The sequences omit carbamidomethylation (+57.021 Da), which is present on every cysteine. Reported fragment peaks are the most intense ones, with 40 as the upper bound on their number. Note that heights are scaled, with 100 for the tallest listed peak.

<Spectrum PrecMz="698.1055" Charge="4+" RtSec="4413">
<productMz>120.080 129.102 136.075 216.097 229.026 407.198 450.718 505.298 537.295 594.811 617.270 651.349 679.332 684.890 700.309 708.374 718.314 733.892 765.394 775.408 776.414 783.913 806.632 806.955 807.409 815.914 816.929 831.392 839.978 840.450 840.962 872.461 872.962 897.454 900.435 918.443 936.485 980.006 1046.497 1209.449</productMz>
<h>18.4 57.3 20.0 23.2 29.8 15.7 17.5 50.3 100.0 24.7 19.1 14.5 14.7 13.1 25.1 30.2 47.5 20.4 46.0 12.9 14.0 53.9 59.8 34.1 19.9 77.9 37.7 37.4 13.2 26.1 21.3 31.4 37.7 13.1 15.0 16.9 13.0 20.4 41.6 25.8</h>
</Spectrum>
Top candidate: KACADATLSQITNNIDPVGRIQM[Oxidation]RT (confidence 90%)
Formula: C114H197N37O40S2 | Theoretical neutral mass: 2788.3960 Da | Error: -1.1 ppm | Matched intensity: 61% | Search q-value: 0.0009 | Taxon: Homo sapiens | Order not fixed by the main ion series: K1-A6, P17-T25
Labelled peaks: 537.295 -> y(9)++, 815.914 -> y(14)++, 505.298 -> y(9)-CH4SO++, 718.314 -> b(7), 765.394 -> y(13)++, 1046.497 -> b(10), 872.962 -> y(15)++ iso1, 831.392 -> b(8), 872.461 -> y(15)++, 708.374 -> y(12)++, 700.309 -> b(7)-H2O, 594.811 -> y(10)++, 216.097 -> internal-SQ, 980.006 -> y(17)++, 807.409 -> y(14)-NH3++, 617.270 -> b(6), 450.718 -> b(9)-H2O++, 918.443 -> b(9), 407.198 -> b(8)-H2O++, 900.435 -> b(9)-H2O, 679.332 -> b(13)-NH3++, 651.349 -> y(11)++, 936.485 -> y(16)++

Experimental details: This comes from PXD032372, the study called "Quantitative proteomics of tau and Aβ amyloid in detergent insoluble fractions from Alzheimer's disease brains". organism=Homo sapiens. Conditions of this sample: material: frontal cortex; clinical group: Alzheimer's disease. The digestion used Lys-N. The instrument in this experiment was Orbitrap Eclipse; ions were fragmented by HCD.